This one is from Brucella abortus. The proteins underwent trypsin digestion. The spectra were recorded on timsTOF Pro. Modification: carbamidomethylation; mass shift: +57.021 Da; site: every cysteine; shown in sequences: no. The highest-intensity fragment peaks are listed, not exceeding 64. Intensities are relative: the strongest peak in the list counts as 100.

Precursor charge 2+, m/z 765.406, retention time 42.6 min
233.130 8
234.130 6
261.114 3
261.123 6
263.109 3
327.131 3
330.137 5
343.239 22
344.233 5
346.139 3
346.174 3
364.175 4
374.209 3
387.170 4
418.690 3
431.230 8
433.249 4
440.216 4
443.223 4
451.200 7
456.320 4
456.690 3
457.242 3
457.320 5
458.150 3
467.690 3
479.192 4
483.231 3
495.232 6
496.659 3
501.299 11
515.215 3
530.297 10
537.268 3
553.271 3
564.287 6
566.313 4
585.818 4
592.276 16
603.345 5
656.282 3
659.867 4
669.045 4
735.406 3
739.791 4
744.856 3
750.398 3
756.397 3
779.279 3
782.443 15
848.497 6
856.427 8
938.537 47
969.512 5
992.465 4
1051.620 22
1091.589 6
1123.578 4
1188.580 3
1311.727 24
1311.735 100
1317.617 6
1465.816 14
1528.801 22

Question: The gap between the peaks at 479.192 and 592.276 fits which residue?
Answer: The interval measures 113.084 and matches leucine or isoleucine (L/I), residue mass 113.084.

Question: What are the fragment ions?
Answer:
343.239,y3 +PVK
456.320,y4 +L
782.443,y6 +YY
938.537,y8 +GV
1051.620,y9 +L
1311.735,y11 +PY
479.192,b4
592.276,b5 +L
1123.578,b10-CH4SO
451.200,a4
564.287,a5
756.397,precursor-H2O(2+)
233.130,int PY-CO
261.123,int PY
374.209,int PYL
431.230,int PYLG
440.216,int YYL
530.297,int PYLGV
537.268,int YYLP

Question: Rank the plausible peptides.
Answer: M(+15.99)APYLGVYYLPVK (confidence 99%)